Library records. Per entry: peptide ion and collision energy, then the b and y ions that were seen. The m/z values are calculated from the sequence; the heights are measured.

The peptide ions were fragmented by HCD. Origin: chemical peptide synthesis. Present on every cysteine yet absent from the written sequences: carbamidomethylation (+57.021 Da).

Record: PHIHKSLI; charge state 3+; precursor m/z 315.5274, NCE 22
132.102 77 y1+
235.119 67 b2+
243.135 10 b4++
245.186 6 y2+
299.190 7 y5++
307.182 33 b5++
348.203 12 b3+
350.698 54 b6++
355.732 16 y6++
407.240 99 b7++
424.261 100 y7++
460.313 20 y4+
485.262 18 b4+
597.372 29 y5+
613.357 11 b5+
700.389 8 b6+
710.456 5 y6+

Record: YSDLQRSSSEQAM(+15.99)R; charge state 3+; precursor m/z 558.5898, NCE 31
175.119 3 y1+
251.103 16 b2+
322.154 1 y2+
366.130 11 b3+
382.190 1 b6++
393.191 5 y3+
469.222 1 b8++
479.214 1 b4+
521.250 7 y4+
534.249 7 y9++
598.278 20 y10++
607.272 1 b5+
650.293 4 y5+
654.820 29 y11++
712.333 75 y12++
737.325 4 y6+
755.849 100 y13++
824.357 1 y7+
911.389 2 y8+
1153.512 1 b10+

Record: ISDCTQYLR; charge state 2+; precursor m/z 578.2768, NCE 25
175.119 16 y1+
201.123 42 b2+
288.203 12 y2+
316.150 9 b3+
340.690 1 y5++
420.705 9 y6++
451.266 22 y3+
476.181 4 b4+
478.219 14 y7++
521.735 20 y8++
577.229 2 b5+
579.325 22 y4+
680.373 35 y5+
705.287 3 b6+
840.403 29 y6+
868.351 3 b7+
955.430 87 y7+
981.435 2 b8+
1042.462 100 y8+

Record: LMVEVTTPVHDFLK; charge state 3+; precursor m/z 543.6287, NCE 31
147.113 34 y1+
245.132 81 b2+
260.197 7 y2+
330.179 9 y5++
344.200 8 b3+
407.265 9 y3+
428.240 47 y7++
473.243 8 b4+
478.764 18 y8++
522.292 13 y4+
529.287 17 y9++
578.822 35 y10++
643.343 42 y11++
659.351 24 y5+
692.877 47 y12++
758.397 19 y13++
758.420 19 y6+
855.472 100 y7+
956.520 29 y8+
1057.568 48 y9+
1156.636 19 y10+
1285.679 7 y11+

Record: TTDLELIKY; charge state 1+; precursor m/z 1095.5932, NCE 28
203.103 2 b2+
310.176 26 y2+
318.130 14 b3+
423.260 14 y3+
431.214 20 b4+
536.344 15 y4+
560.256 67 b5+
665.387 8 y5+
673.340 100 b6+
778.471 10 y6+
786.424 28 b7+
893.498 3 y7+

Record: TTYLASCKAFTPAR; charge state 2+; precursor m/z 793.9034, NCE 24
175.119 17 y1+
343.209 54 y3+
366.166 19 b3+
444.257 47 y4+
479.250 33 b4+
554.782 13 y10++
591.325 37 y5+
611.324 45 y11++
662.362 70 y6+
692.856 96 y12++
790.457 30 y7+
950.488 34 y8+
996.482 33 b9+
1037.520 100 y9+
1108.557 79 y10+
1143.550 11 b10+
1221.641 19 y11+
1244.598 12 b11+

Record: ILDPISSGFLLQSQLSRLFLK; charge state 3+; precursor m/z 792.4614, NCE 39
147.113 50 y1+
227.175 97 b2+
260.197 38 y2+
342.202 34 b3+
407.265 17 y3+
520.349 13 y4+
610.362 9 y10++
666.904 11 y11++
676.450 13 y5+
726.403 8 b7+
763.482 31 y6+
825.490 9 y14++
869.007 9 y15++
876.567 23 y7+
912.523 34 y16++
1004.625 18 y8+
1091.657 100 y9+
1219.716 77 y10+
1332.800 59 y11+
1445.884 37 y12+
1592.952 15 y13+
1649.974 24 y14+
1824.038 27 y16+

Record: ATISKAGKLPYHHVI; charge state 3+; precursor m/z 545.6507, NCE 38
132.102 41 y1+
173.092 76 b2+
231.170 27 y2+
368.229 100 y3+
373.208 15 b4+
383.206 71 y6++
435.774 9 b9++
501.303 10 b5+
505.288 47 y4+
572.340 22 b6+
629.362 12 b7+
668.352 22 y5+
675.388 49 y12++
702.891 17 b13++
731.930 15 y13++
757.457 15 b8+
765.404 95 y6+
878.488 17 y7+
1063.605 14 y9+
1134.642 18 y10+